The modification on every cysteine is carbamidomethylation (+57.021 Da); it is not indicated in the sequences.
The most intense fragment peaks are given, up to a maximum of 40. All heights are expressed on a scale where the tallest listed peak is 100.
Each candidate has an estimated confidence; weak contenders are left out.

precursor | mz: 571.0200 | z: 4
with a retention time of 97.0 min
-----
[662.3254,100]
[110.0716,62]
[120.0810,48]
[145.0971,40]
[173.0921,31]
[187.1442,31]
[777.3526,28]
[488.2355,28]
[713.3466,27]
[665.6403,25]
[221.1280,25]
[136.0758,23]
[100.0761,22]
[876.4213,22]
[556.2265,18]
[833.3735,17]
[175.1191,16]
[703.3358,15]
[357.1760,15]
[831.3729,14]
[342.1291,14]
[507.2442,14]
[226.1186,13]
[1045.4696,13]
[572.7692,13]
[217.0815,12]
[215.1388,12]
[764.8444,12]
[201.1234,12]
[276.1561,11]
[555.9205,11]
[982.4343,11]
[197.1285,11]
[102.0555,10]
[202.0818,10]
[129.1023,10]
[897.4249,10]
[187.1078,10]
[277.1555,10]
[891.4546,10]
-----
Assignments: y1 +R 175.1191, y5 662.3254, y6 +D 777.3526, y7 +V 876.4213, y8++ +H 507.2442, b11++ 703.3358, b17-NH3++ 1045.4696, internal DPE 342.1291, E immonium 102.0555, H immonium 110.0716, F immonium 120.0810
Top hit: [Carbamyl]-Q[Deamidated]LSELHCDKLHVDPENFR
Assignment confidence: 70%
Close rivals: [Carbamyl]-QLSELHCDKLHVDPENFR at M+1 (15%)
Deamidation and a 13C precursor both add about 1 Da.
Protein: Hemoglobin subunit delta (HBD, P02042)
Protein positions: 88-105

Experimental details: The specimen is from Homo sapiens. Conditions of this sample: material: formalin-fixed paraffin-embedded tumor tissue; clinical group: diffuse large B-cell lymphoma; mixed: patient tumor and super-SILAC cell line standard; extract: tryptic peptides, strong anion exchange fractionation. Fragment ions were generated by HCD.